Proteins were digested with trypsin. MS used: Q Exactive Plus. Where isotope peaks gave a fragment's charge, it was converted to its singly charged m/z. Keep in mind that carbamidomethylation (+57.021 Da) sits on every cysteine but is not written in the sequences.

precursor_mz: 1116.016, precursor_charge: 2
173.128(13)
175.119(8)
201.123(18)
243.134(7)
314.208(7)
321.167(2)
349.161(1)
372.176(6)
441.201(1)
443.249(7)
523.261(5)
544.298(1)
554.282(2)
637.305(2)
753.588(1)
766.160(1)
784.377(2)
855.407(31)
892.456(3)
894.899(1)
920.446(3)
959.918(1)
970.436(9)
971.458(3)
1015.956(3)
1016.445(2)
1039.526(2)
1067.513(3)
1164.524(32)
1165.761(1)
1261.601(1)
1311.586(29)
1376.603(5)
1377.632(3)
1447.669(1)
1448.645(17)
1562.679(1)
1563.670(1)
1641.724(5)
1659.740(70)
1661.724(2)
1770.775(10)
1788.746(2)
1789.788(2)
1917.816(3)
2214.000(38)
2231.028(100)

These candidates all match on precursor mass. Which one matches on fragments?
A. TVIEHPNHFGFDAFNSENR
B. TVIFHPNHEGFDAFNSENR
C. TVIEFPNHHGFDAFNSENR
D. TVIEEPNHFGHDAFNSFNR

Answer: D

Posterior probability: 0.99
Matched peaks:
175.12,y(1)
523.26,y(4)
637.31,y(5)
784.38,y(6)
855.41,y(7)
970.44,y(8)
1164.52,y(10)
1311.59,y(11)
1448.65,y(12)
1562.68,y(13)
1659.74,y(14)
894.90,y(15)++
1917.82,y(16)
1015.96,y(17)++
201.12,b(2)
314.21,b(3)
443.25,b(4)
920.45,b(8)
1067.51,b(9)
1261.60,b(11)
1447.67,b(13)
1641.72,y(14)-H2O
1770.78,y(15)-H2O
554.28,b(5)-H2O
173.13,a(2)
892.46,a(8)
1039.53,a(9)
2231.03,prec
243.13,int(IE)
349.16,int(PNH)
372.18,int(IEE)
1563.67,y(13) isotope